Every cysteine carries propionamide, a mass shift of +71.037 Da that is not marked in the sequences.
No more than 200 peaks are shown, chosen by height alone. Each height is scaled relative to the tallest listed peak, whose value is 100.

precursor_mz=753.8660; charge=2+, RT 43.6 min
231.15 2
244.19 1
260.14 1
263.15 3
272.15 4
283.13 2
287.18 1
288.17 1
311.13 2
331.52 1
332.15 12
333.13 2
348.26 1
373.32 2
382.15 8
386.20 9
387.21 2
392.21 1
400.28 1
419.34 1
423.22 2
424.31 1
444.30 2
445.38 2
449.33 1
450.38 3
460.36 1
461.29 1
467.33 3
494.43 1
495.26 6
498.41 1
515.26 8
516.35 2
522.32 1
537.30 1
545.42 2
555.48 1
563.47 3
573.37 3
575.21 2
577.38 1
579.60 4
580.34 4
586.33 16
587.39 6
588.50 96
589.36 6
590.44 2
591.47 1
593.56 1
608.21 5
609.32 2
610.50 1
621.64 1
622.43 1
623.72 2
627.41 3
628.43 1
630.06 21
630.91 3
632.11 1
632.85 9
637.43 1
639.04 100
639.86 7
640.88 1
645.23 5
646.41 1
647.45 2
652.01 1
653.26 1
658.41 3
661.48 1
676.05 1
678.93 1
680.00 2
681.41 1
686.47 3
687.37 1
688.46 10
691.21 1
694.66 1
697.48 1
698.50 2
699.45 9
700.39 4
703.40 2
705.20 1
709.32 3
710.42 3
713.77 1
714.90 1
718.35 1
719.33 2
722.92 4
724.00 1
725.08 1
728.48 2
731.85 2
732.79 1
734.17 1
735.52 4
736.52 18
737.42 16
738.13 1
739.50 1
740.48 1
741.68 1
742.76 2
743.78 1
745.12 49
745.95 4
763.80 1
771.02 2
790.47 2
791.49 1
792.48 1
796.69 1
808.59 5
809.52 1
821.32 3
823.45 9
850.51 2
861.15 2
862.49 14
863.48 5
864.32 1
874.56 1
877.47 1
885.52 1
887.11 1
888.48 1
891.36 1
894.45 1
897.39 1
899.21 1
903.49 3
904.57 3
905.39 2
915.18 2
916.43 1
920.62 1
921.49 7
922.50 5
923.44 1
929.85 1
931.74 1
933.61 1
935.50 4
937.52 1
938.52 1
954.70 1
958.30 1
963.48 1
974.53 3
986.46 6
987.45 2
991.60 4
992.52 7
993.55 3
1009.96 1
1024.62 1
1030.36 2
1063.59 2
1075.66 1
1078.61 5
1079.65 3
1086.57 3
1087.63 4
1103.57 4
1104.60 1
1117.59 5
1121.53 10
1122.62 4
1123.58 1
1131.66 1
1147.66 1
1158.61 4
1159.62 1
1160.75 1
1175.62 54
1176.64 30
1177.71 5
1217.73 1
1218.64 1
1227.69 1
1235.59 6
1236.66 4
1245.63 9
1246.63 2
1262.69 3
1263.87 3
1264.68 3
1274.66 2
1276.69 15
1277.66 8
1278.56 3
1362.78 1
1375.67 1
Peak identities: 231.15 b2, 272.15 y2, 332.15 b3, 386.20 y3, 387.21 y3 isotope, 515.26 y4, 516.35 y4 isotope, 586.33 y5, 587.39 y5 isotope, 588.50 y10 2+, 627.41 b6-H2O, 628.43 b6-H2O isotope, 630.06 y11-H2O 2+, 639.04 y11 2+, 645.23 b6, 646.41 b6 isotope, 688.46 y12 2+, 699.45 y6, 700.39 y6 isotope, 745.12 p-H2O 2+, 862.49 y7, 863.48 y7 isotope, 903.49 b8-H2O, 921.49 b8, 922.50 b8 isotope, 991.60 y8, 992.52 b9, 993.55 b9 isotope, 1078.61 y9, 1079.65 y9 isotope, 1103.57 b10-H2O, 1104.60 b10-H2O isotope, 1121.53 b10, 1122.62 b10 isotope, 1158.61 y10-NH3, 1159.62 y10-NH3 isotope, 1175.62 y10, 1176.64 y10 isotope, 1235.59 b11, 1236.66 b11 isotope, 1276.69 y11, 1277.66 y11 isotope
Peptide: MVTPSEYLAENPR
Confidence: 0.99
PTMs: none
Elemental formula: C65H103N17O22S
Calculated mass: 1505.7184 Da
Bond coverage: 11 of 12
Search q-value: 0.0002
Order taken from the database: P12-R13

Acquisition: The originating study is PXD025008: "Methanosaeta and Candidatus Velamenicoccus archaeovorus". Experimental condition: run type: fraction series; organism: Methanosaeta and Candidatus Velamenicoccus archaeovorus (enrichment culture); material: cells; medium: methanogenic medium with limonene as carbon source; extract: 10 000 S pellet (10kS cells); fraction: gel slice 02. The peptides come from proteins digested with trypsin. Instrument: LTQ Orbitrap Velos (fragmentation by CID). Fragment m/z values are accurate only to about 0.5.